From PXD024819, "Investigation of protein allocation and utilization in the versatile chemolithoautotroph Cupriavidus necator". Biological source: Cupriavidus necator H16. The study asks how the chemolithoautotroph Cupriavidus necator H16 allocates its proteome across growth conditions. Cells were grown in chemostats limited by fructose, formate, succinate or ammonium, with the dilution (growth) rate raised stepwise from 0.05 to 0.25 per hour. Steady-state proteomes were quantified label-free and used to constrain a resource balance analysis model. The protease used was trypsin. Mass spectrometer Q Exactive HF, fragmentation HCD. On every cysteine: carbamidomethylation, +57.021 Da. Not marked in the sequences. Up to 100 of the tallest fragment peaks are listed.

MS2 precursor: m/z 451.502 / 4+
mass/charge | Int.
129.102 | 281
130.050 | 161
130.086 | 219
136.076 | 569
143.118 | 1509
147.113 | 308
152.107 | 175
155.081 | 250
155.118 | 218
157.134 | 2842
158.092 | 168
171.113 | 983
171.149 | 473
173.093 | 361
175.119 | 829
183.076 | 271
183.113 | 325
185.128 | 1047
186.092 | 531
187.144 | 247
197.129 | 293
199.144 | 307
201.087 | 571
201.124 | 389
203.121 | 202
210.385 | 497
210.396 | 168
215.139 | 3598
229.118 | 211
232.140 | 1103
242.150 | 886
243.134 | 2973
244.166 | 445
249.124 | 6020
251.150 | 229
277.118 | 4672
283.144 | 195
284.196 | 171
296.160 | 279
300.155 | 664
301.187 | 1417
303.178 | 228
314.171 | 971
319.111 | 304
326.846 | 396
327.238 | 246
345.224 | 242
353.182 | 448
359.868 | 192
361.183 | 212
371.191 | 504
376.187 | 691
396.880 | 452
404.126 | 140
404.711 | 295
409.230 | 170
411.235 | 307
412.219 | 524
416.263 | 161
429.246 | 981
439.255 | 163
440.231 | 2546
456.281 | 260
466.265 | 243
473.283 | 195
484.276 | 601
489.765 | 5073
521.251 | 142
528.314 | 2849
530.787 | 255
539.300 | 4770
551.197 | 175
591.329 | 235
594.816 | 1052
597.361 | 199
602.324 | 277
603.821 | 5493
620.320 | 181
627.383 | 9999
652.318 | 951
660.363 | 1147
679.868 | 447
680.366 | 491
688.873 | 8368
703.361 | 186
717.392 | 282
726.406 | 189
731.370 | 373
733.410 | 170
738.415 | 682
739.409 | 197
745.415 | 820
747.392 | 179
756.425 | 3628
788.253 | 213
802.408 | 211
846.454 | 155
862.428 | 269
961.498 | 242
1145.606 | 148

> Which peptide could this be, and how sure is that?
LEALGLEVVARPGHEGR (near certain)

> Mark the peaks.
{"175.119": "y1", "232.140": "y2", "361.183": "y3", "652.318": "y6", "404.711": "y7++", "440.231": "y8++", "489.765": "y9++", "326.846": "y9+++", "539.300": "y10++", "359.868": "y10+++", "603.821": "y11++", "660.363": "y12++", "688.873": "y13++", "745.415": "y14++", "243.134": "b2", "314.171": "b3", "484.276": "b5", "597.361": "b6", "726.406": "b7", "158.092": "y1-NH3", "862.428": "y8-NH3", "961.498": "y9-NH3", "530.787": "y10-NH3++", "594.816": "y11-H2O++", "679.868": "y13-H2O++", "680.366": "y13-NH3++", "296.160": "b3-H2O", "466.265": "b5-H2O", "215.139": "a2", "456.281": "a5", "143.118": "int. LG-CO", "155.081": "int. PG", "157.134": "int. AL-CO", "171.113": "int. LG", "171.149": "int. VV-CO", "173.093": "int. EA-CO", "183.076": "int. EA-H2O", "185.128": "int. AL", "199.144": "int. VV", "201.087": "int. EA", "201.124": "int. EV-CO", "229.118": "int. EV", "242.150": "int. ALG", "284.196": "int. LGL", "300.155": "int. GLE", "371.191": "int. EALG"}

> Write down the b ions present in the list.
b2, b3, b5, b6 and b7.